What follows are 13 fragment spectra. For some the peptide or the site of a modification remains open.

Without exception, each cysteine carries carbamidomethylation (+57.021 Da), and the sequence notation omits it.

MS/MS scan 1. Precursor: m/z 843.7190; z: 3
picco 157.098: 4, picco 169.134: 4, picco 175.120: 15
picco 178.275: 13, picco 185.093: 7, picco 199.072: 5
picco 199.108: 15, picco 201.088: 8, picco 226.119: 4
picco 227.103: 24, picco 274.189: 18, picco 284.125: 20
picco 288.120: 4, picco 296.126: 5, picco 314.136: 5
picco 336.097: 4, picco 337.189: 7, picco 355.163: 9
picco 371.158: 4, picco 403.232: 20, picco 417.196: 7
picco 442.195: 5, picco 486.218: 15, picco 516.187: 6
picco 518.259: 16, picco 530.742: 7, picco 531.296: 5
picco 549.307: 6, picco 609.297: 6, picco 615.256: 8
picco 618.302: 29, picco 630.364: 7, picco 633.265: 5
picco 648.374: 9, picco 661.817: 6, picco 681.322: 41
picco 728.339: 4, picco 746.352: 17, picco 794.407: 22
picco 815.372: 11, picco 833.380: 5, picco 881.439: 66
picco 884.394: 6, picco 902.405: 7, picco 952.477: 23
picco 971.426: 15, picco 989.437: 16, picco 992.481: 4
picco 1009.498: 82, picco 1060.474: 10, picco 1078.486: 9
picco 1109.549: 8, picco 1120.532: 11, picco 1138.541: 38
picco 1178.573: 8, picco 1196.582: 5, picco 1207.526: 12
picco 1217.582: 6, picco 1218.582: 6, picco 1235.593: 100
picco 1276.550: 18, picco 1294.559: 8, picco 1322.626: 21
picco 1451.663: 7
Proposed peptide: VPAS(+79.97)PTLSSSAESPEGASLYDEVR
ID confidence: 98%
Formula: C104H166N27O44P
Theoretical neutral mass: 2528.1320 Da
Mass error: +1.3 ppm
Bond coverage: 16 of 23
Matched peaks: 1235.593 is y11, 1009.498 is y9, 881.439 is y7, 681.322 is y5, 1138.541 is y10, 618.302 is y11^2, 227.103 is internal PE, 952.477 is y8, 794.407 is y6, 1322.626 is y12, 403.232 is y3, 284.125 is internal PEG, 1276.550 is b13-18, 274.189 is y2, 746.352 is b7, 989.437 is b10-18, 518.259 is y4, 175.120 is y1, 199.108 is internal PT, 1207.526 is b12, 815.372 is b8-18, 1120.532 is y10-18, 1060.474 is b11-18, 648.374 is b7-98, 355.163 is internal PEGA, 1078.486 is b11, 1294.559 is b13, 1109.549 is b12-98, 615.256 is b6-18, 201.088 is internal AE, 902.405 is b9-18, 185.093 is internal SP, 1451.663 is y13, 337.189 is b4-98, 609.297 is y11-18^2, 661.817 is y12^2, 1218.582 is y11-18 isotope, 1217.582 is y11-18, 314.136 is internal ESP, 633.265 is b6, 1196.582 is b13-98, 442.195 is internal PEGAS, 833.380 is b8, 296.126 is internal ESP-18, 288.120 is internal SAE, 728.339 is b7-18, 336.097 is internal PAS(+79.97), 169.134 is a2, 992.481 is y9-17, 157.098 is internal SP-28, 371.158 is internal SPEG

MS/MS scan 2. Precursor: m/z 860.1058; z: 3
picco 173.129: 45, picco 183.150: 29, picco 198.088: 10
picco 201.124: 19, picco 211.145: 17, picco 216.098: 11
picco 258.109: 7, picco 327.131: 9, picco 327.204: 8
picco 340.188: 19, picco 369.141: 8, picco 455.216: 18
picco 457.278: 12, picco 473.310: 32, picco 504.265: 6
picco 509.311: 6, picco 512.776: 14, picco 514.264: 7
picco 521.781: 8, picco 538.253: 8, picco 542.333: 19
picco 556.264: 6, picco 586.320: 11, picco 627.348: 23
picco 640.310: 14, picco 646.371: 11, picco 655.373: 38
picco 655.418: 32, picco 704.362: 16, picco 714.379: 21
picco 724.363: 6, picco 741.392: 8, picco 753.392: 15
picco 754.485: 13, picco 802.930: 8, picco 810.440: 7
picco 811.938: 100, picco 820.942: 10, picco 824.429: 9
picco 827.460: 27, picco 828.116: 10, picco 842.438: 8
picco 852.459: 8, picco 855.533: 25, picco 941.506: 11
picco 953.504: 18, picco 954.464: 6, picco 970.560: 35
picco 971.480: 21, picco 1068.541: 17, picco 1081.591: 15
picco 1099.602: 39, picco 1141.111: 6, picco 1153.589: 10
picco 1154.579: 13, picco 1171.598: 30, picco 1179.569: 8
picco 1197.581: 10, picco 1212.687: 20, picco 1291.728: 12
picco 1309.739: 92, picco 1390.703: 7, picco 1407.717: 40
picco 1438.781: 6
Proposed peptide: TVKQEQINTEPLEDTVLS(+79.97)PTKK
ID confidence: 95%
Formula: C108H185N28O42P
Theoretical neutral mass: 2577.2939 Da
Mass error: +0.7 ppm
Bond coverage: 15 of 21
Matched peaks: 1309.739 is y12-98, 173.129 is a2, 1407.717 is y12, 1099.602 is y10-98, 655.373 is y12-98^2, 970.560 is y9-98, 655.418 is y6-98, 473.310 is y4, 1171.598 is b10, 183.150 is internal PL-28, 827.460 is b7, 855.533 is y8-98, 714.379 is b6, 1212.687 is y11-98, 201.124 is b2, 542.333 is y5-98, 340.188 is internal EPL, 455.216 is internal PLED, 953.504 is y8, 211.145 is internal PL, 1068.541 is y9, 704.362 is y12^2, 753.392 is y6, 640.310 is y5, 512.776 is b9-18^2, 754.485 is y7-98, 1154.579 is b10-17, 457.278 is b4, 586.320 is b5, 216.098 is internal NT, 941.506 is b8, 198.088 is internal NT-18, 1197.581 is y10, 1153.589 is b10-18, 521.781 is b9^2, 327.204 is internal PTK, 852.459 is y7, 1179.569 is y10-18, 258.109 is internal QE, 514.264 is internal KQEQ, 810.440 is b7-17, 556.264 is internal PLEDT, 1438.781 is y13-98

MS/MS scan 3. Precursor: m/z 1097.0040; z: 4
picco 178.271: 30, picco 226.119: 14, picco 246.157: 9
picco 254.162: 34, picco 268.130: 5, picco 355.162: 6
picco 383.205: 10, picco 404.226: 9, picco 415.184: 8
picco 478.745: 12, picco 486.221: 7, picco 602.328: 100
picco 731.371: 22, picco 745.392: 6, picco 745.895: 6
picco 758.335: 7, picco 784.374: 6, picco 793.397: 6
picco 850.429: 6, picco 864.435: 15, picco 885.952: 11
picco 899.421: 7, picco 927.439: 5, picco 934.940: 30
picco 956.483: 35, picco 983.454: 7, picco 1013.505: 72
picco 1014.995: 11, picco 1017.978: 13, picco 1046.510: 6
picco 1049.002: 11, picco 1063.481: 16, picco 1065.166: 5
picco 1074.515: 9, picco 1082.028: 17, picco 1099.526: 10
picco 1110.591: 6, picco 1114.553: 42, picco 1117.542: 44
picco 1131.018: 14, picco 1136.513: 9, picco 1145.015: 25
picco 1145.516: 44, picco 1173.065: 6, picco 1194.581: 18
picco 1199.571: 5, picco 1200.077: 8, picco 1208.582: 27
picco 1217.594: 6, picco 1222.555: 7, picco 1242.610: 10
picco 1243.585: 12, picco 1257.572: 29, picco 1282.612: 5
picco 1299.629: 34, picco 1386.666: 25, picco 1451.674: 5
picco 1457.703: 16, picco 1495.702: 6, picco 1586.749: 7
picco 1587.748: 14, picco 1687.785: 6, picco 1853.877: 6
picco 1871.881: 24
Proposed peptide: RPEGPGAQAPSS(+79.97)PRVTEAPCYPGAPSTEASGQTGPQEPTSARA
ID confidence: 85%
Close rivals: RPEGPGAQAPS(+79.97)SPRVTEAPCYPGAPSTEASGQTGPQEPTSARA, probability 15%
The fragments leave the site open.
Formula: C179H283N56O69PS
Theoretical neutral mass: 4383.9816 Da
Mass error: +1.2 ppm
Bond coverage: 23 of 42
Matched peaks for the first candidate: 602.328 is y6, 1013.505 is y10, 1117.542 is b12-98, 1145.516 is b21^2 isotope, 1114.553 is y11, 956.483 is y9, 254.162 is b2, 1299.629 is y13, 934.940 is b18^2, 1257.572 is b24^2, 1208.582 is b24-98^2, 1386.666 is y14, 1145.015 is b21^2, 1871.881 is y19, 731.371 is y7, 1457.703 is y15, 1063.481 is b20^2, 864.435 is b9, 226.119 is internal PQ, 478.745 is y9^2, 885.952 is b18-98^2, 1049.002 is y22^2, 383.205 is b3, 1242.610 is y12, 246.157 is y2, 404.226 is y4, 415.184 is internal PSTE, 899.421 is b17^2, 486.221 is internal PSTEA, 1586.749 is y16, 355.162 is internal PQE, 1687.785 is y17, 850.429 is b17-98^2, 784.374 is b15^2, 1853.877 is y19-18, 1173.065 is b23-98^2, 793.397 is b8, 1282.612 is y13-17, 927.439 is y19-18^2

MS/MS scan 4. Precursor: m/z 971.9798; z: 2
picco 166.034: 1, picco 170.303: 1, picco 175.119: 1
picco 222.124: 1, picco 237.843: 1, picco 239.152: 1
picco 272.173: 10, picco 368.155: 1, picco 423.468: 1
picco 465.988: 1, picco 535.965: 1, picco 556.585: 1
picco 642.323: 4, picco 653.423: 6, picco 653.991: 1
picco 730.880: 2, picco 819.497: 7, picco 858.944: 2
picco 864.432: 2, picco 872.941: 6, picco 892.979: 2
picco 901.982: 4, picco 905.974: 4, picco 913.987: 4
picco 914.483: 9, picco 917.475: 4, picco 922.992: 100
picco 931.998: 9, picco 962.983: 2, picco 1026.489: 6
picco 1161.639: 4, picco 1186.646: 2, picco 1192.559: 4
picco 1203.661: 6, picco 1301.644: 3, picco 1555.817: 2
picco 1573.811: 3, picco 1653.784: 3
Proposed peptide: no confident match

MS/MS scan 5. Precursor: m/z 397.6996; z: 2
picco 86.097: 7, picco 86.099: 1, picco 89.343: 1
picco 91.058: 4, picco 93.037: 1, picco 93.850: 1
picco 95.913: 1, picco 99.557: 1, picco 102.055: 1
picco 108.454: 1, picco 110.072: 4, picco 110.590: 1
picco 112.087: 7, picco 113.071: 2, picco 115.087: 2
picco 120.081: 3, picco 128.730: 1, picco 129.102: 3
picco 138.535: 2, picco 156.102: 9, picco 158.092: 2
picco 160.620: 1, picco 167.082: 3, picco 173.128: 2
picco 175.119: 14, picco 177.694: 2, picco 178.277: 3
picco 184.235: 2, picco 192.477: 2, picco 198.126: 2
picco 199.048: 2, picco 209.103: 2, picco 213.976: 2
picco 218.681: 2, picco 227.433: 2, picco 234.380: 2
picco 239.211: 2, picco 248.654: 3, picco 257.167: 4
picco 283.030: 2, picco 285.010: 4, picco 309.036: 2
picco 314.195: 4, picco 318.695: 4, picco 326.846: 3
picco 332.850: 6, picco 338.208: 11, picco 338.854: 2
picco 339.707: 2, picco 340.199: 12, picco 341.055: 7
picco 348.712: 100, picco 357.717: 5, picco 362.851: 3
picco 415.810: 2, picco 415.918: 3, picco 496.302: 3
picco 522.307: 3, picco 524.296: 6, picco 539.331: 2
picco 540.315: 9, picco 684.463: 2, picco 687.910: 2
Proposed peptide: none found

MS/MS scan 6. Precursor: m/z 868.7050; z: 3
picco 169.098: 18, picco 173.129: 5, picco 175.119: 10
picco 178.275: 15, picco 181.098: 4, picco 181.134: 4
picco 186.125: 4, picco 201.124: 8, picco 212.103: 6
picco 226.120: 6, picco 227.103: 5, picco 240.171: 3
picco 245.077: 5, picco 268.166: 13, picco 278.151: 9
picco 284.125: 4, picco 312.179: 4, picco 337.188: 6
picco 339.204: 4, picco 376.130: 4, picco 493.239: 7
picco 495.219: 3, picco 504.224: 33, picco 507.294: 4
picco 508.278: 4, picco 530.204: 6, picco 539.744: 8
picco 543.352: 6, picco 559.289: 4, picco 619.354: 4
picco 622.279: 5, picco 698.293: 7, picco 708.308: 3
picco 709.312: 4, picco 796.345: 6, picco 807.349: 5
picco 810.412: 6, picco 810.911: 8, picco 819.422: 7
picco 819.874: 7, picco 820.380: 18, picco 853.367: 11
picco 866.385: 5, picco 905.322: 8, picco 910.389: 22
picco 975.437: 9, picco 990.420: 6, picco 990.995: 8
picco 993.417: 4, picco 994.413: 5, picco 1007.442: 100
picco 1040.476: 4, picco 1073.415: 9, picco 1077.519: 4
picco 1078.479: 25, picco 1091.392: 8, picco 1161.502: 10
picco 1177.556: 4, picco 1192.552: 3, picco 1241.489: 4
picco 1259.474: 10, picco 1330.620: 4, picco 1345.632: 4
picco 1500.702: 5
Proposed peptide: GEPPT(+79.97)PPS(+79.97)PAPAPAVAPGGSSESSSGR
ID confidence: 99%
Formula: C103H164N30O45P2
Theoretical neutral mass: 2603.0942 Da
Mass error: -0.4 ppm
Bond coverage: 13 of 26
Matched peaks: 1007.442 is y11, 504.224 is y11^2, 1078.479 is y12, 910.389 is y10, 169.098 is internal PA, 268.166 is internal PAV, 853.367 is y9, 175.119 is y1, 1161.502 is b12-98, 1259.474 is b12, 1091.392 is b10, 539.744 is y12^2, 493.239 is y5, 337.188 is internal PAPA, 990.420 is y11-17, 212.103 is internal PGG, 796.345 is y8, 226.120 is internal APG, 530.204 is internal PPS(+79.97)PA, 227.103 is internal EP, 622.279 is y6, 1345.632 is y15, 376.130 is internal PPT(+79.97), 1177.556 is y13, 709.312 is y7, 339.204 is internal APAV, 993.417 is b10-98, 507.294 is internal PAPAVA, 284.125 is b3, 495.219 is y11-18^2

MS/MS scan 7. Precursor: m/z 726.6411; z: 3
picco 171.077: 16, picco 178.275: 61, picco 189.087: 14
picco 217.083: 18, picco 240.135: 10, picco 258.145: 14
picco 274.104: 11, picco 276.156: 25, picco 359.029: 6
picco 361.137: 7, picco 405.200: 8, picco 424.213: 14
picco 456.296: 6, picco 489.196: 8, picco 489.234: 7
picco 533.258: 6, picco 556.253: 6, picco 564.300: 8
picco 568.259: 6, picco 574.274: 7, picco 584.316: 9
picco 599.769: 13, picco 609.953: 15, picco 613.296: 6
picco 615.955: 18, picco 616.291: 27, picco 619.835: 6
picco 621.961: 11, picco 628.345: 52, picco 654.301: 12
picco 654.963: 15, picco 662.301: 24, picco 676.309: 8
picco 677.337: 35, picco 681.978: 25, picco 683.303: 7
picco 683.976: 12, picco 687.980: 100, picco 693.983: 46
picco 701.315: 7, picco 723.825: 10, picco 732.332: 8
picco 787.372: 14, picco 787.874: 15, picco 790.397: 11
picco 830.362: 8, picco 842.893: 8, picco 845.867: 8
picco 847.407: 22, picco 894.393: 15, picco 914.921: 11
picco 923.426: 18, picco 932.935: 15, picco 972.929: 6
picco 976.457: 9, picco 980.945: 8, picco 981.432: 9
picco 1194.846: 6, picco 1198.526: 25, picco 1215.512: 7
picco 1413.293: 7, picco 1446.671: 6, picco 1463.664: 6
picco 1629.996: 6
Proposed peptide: TDGSQKTES(+79.97)STEGKEQEEK
ID confidence: 40%
Close rivals: TDGSQKTESS(+79.97)TEGKEQEEK, probability 35%; TDGSQKTESST(+79.97)EGKEQEEK, probability 10%; TDGSQKT(+79.97)ESSTEGKEQEEK, probability 10%
The fragments leave the site open.
Matched peaks for the first candidate: 693.983 is precursor-98^3, 276.156 is y2, 662.301 is y5, 217.083 is b2, 258.145 is y2-18, 424.213 is y7^2, 189.087 is a2, 274.104 is b3, 790.397 is y6, 981.432 is y17^2, 976.457 is y8, 830.362 is b8-17, 732.332 is y13-98^2, 489.196 is b5, 405.200 is y3, 701.315 is b7-17, 361.137 is b4, 1463.664 is y13-98, 533.258 is y4

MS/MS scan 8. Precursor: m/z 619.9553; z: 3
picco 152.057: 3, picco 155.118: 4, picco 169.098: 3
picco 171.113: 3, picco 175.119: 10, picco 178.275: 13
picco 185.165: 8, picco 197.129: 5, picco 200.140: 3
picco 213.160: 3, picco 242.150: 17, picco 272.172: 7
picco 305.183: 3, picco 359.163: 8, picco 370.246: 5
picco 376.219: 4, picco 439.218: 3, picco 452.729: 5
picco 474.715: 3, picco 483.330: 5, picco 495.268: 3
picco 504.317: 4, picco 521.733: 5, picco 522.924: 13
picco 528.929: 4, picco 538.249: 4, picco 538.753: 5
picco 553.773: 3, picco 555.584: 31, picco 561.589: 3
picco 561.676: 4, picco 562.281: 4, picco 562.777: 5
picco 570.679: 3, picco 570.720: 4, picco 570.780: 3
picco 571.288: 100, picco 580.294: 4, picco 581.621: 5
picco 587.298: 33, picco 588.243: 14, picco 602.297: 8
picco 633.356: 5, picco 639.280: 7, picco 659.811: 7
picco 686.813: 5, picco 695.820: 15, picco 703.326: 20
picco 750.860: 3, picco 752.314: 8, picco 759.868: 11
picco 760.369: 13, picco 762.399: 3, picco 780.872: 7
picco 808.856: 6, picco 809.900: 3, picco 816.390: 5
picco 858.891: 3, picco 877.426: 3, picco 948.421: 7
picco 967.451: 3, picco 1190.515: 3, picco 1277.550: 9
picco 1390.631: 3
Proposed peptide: KAAVLSDS(+79.97)EDEEKASAK
ID confidence: 90%
Close rivals: KAAVLS(+79.97)DSEDEEKASAK, probability 5%
The fragments leave the site open.
Formula: C73H125N20O34P
Theoretical neutral mass: 1856.8405 Da
Mass error: +1.9 ppm
Bond coverage: 9 of 16
Matched peaks for the first candidate: 587.298 is precursor-98^3, 242.150 is internal AAV, 695.820 is y13-98^2, 1277.550 is y12-98, 780.872 is y15-98^2, 639.280 is y12-98^2, 633.356 is y6, 370.246 is b4, 538.753 is y10-98^2 isotope, 483.330 is b5, 816.390 is y16-98^2, 538.249 is y10-98^2, 376.219 is y4, 504.317 is y5, 1190.515 is y11-98, 305.183 is y3, 439.218 is y8^2, 1390.631 is y13-98, 877.426 is y8, 762.399 is y7, 200.140 is b2

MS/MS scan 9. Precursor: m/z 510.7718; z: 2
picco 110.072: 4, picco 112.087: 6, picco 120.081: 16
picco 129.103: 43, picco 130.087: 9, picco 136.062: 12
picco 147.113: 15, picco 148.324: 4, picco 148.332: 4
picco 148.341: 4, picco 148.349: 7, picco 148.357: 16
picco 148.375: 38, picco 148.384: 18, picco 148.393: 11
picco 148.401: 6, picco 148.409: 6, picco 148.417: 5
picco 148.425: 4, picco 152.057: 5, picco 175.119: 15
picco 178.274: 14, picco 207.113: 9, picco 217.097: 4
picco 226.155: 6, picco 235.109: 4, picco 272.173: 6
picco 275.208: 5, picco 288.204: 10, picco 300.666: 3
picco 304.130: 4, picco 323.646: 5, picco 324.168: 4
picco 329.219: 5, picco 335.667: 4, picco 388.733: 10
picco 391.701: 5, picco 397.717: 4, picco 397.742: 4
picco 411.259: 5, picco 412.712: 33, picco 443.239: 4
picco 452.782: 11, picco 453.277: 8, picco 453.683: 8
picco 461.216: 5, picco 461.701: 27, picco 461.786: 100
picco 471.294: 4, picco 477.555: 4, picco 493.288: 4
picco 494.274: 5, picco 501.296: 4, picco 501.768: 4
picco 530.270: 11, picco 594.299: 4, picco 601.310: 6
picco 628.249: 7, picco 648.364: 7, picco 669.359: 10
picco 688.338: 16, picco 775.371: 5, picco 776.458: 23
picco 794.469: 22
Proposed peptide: KRFS(+79.97)FKK
ID confidence: 99%
Formula: C45H74N13O12P
Theoretical neutral mass: 1019.5318 Da
Mass error: -2.6 ppm
Bond coverage: 2 of 6
Matched peaks: 461.786 is precursor-98^2, 129.103 is y1-18, 776.458 is b6-98, 794.469 is y6-98, 120.081 is immonium F, 147.113 is y1, 388.733 is b6-98^2, 130.087 is y1-17, 648.364 is b5-98, 112.087 is immonium R-17, 275.208 is y2, 501.296 is b4-98, 501.768 is precursor-18^2, 397.742 is y6-98^2

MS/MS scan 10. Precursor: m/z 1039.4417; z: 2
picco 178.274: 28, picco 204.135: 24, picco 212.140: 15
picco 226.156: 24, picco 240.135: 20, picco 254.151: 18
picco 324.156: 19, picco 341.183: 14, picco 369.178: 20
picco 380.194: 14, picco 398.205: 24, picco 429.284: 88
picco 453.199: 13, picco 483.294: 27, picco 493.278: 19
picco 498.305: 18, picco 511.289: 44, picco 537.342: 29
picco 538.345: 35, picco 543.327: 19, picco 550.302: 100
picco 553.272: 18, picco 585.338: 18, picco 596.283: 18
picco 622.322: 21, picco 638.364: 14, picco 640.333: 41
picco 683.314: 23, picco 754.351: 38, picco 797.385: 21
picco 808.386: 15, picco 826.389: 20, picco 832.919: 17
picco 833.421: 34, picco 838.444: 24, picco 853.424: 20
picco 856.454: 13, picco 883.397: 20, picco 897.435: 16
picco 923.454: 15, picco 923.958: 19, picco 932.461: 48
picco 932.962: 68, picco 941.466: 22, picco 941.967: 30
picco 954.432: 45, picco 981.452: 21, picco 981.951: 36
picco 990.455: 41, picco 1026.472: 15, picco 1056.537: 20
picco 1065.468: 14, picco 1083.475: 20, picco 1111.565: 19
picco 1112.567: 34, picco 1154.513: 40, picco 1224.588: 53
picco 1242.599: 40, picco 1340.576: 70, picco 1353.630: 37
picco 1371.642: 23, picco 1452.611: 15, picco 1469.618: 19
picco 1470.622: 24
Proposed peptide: AS(+79.97)LGSLEGEAEAEASS(+79.97)PKGK
ID confidence: 50%
Close rivals: ASLGS(+79.97)LEGEAEAEASS(+79.97)PKGK, probability 45%
The fragments leave the site open.
Matched peaks for the first candidate: 429.284 is y4, 1340.576 is y13, 954.432 is y9, 511.289 is b6-98, 990.455 is precursor-98^2, 640.333 is b7-98, 1154.513 is y11, 1242.599 is y13-98, 754.351 is y7, 398.205 is b5-98, 1470.622 is y14 isotope, 204.135 is y2, 226.156 is internal PK, 683.314 is y6, 1371.642 is y14-98, 1083.475 is y10, 883.397 is y8, 1056.537 is y11-98, 1469.618 is y14, 498.305 is y5-98, 596.283 is y5, 254.151 is b3-98, 585.338 is y6-98, 897.435 is b10-98, 1026.472 is b11-98, 1065.468 is y10-18, 856.454 is y9-98

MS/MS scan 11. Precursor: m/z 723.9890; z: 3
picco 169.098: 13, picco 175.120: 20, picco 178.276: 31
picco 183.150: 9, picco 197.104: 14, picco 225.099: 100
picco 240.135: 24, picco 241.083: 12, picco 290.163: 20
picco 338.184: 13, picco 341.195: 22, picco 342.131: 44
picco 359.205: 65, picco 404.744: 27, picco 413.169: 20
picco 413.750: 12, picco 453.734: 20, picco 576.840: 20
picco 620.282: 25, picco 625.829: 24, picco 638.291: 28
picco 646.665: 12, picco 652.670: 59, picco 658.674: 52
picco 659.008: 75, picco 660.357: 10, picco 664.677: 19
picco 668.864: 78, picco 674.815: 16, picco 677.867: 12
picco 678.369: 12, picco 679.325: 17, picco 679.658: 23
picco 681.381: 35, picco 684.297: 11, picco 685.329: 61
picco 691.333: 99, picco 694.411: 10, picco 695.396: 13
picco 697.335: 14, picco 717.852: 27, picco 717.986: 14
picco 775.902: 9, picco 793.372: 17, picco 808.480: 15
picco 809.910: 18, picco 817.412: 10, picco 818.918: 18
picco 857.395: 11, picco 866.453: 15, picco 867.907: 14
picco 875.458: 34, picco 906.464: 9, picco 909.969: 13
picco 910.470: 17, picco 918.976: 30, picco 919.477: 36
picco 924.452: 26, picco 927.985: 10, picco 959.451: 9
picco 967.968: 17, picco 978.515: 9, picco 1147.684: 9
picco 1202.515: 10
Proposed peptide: no confident match

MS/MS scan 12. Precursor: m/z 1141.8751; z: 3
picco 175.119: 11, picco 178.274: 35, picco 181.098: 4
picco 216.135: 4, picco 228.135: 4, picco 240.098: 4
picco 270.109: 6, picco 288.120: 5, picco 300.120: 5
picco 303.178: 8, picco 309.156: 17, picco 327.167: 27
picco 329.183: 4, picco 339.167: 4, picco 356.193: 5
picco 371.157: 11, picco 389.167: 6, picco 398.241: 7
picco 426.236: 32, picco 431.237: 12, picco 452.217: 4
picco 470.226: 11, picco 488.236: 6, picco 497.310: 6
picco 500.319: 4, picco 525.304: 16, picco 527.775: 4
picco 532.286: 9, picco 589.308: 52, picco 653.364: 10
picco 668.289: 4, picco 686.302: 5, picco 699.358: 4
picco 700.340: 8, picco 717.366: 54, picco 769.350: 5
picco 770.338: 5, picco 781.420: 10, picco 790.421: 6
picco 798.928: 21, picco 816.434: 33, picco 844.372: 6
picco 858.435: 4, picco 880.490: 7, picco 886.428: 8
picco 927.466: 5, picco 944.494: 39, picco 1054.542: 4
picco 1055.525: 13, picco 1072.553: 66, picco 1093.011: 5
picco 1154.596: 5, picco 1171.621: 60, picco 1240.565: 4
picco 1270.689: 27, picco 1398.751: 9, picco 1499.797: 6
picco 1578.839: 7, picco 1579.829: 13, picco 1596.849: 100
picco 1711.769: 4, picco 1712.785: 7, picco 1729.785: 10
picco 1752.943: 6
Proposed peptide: ASETVSEAS(+79.97)PGSTASQTGVPTQVVQQVQGTQQR
ID confidence: 65%
Close rivals: ASETVSEASPGSTASQT(+79.97)GVPTQVVQQVQGTQQR, probability 10%; ASETVS(+79.97)EASPGSTASQTGVPTQVVQQVQGTQQR, probability 10%
The fragments leave the site open.
Matched peaks for the first candidate: 1596.849 is y14, 1072.553 is y9, 1171.621 is y10, 717.366 is y6, 589.308 is y5, 944.494 is y8, 816.434 is y7, 426.236 is internal VPTQ, 327.167 is internal PTQ, 1270.689 is y11, 798.928 is y14^2, 309.156 is internal PTQ-18, 525.304 is internal PTQVV, 1579.829 is y14-17, 1055.525 is y9-17, 431.237 is y3, 175.119 is y1, 371.157 is b4-18, 470.226 is b5-18, 653.364 is internal PTQVVQ, 1729.785 is b19-98, 532.286 is y4, 1398.751 is y12, 303.178 is y2, 700.340 is y6-17, 1578.839 is y14-18, 1752.943 is y16, 790.421 is y14-17^2, 270.109 is b3-18, 389.167 is b4, 1499.797 is y13, 488.236 is b5, 844.372 is b9-98, 686.302 is b7-18, 288.120 is b3, 356.193 is internal VQQ, 1154.596 is y10-17, 699.358 is y6-18, 228.135 is internal QV, 1054.542 is y9-18, 527.775 is y9-18^2, 329.183 is internal TQV

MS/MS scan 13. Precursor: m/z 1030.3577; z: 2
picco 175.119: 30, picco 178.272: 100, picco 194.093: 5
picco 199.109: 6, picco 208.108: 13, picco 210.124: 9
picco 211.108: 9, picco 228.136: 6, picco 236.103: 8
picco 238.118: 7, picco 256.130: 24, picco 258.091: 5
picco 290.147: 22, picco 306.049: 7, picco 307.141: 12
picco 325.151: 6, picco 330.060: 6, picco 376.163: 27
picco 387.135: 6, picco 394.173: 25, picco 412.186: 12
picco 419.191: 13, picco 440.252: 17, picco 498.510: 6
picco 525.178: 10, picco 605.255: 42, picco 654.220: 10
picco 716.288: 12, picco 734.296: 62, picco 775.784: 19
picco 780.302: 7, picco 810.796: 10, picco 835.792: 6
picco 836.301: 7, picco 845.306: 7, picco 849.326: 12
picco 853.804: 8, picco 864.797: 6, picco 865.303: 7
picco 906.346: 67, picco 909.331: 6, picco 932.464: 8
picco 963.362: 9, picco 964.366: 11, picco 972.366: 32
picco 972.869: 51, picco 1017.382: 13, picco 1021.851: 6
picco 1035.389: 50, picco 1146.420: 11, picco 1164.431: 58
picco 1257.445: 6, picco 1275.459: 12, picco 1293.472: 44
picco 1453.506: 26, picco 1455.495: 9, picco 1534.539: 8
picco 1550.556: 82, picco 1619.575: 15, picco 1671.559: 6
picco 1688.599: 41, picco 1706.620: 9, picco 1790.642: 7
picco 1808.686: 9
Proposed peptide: GPTSS(+79.97)PCEEEGDEGEEDR
ID confidence: 90%
Close rivals: GPTS(+79.97)SPCEEEGDEGEEDR, probability 10%
The fragments leave the site open.
Formula: C75H115N22O42PS
Theoretical neutral mass: 2058.6998 Da
Mass error: +0.5 ppm
Bond coverage: 13 of 17
Matched peaks for the first candidate: 1550.556 is y13, 906.346 is y8, 734.296 is y6, 1164.431 is y10, 1035.389 is y9, 1293.472 is y11, 605.255 is y5, 175.119 is y1, 1453.506 is y12, 256.130 is b3, 290.147 is y2, 775.784 is y13^2, 1619.575 is y14-98, 1017.382 is y9-18, 419.191 is y3, 1275.459 is y11-18, 716.288 is y6-18, 849.326 is y7, 412.186 is b5-98, 1146.420 is y10-18, 1706.620 is y15-98, 853.804 is y15-98^2, 238.118 is b3-18, 387.135 is internal PCE, 325.151 is b4-18, 199.109 is internal PT, 1021.851 is precursor-17^2, 228.136 is a3, 258.091 is internal PC

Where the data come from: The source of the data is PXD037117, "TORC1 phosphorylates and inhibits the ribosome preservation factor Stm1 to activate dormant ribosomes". The study covers Saccharomyces cerevisiae and Homo sapiens. MS/MS acquired on Orbitrap Fusion Lumos.